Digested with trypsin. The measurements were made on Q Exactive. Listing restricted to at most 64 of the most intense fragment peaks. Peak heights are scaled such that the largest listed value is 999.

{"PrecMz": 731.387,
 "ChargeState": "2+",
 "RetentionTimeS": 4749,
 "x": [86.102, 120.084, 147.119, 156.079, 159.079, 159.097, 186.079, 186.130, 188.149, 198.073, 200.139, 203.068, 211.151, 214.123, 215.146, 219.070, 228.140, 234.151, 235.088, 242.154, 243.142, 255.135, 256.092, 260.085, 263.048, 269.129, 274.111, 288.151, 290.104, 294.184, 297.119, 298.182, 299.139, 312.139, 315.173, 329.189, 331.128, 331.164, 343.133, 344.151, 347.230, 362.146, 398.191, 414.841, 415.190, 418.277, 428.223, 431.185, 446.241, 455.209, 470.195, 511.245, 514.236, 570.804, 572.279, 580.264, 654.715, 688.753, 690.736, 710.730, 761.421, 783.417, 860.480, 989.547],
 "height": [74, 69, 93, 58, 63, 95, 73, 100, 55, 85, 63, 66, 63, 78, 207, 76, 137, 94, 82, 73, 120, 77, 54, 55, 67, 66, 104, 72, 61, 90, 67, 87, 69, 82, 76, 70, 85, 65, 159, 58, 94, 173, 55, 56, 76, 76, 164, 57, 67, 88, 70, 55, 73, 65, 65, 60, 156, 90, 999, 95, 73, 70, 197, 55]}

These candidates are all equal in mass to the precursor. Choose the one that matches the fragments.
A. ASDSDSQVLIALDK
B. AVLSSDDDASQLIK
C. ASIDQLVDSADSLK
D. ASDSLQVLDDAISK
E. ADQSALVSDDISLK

D. Series b and y, matched ions: 3 for A, 1 for B, 3 for C, 8 for D and 3 for E.

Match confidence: confident
Annotation:
m/z 147.119: y1
m/z 159.079: b2
m/z 234.151: y2
m/z 256.092: b3-H2O
m/z 274.111: b3
m/z 343.133: b4-H2O
m/z 347.230: y3
m/z 418.277: y4
m/z 761.421: y7
m/z 860.480: y8